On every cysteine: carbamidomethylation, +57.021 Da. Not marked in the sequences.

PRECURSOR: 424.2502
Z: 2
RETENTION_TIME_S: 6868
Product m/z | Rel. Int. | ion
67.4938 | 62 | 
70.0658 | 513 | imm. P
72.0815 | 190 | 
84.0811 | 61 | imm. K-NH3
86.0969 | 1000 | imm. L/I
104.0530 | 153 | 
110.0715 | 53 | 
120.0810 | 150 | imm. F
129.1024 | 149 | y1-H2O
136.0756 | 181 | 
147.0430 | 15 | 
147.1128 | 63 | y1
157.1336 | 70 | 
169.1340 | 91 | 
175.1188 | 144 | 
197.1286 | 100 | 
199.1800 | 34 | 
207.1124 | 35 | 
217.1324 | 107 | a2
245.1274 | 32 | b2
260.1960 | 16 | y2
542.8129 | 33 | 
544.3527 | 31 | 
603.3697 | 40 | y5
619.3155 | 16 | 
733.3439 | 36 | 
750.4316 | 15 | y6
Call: PFLTELK (prob. 0.95)
PTMs: none | Elemental formula: C41H66N8O11 | Theoretical neutral mass: 846.4851 Da | Measured neutral mass: 846.486 Da

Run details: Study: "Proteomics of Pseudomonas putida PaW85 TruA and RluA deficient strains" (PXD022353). Sample species: Pseudomonas putida KT2440. Sample conditions: strain: PaW85 (KT2440 isogenic); material: whole cells; genotype: truA deletion; medium: M9 glucose + casamino acids; time: mid-log phase. The protein sample was treated with trypsin for digestion. Acquired on LTQ Orbitrap XL.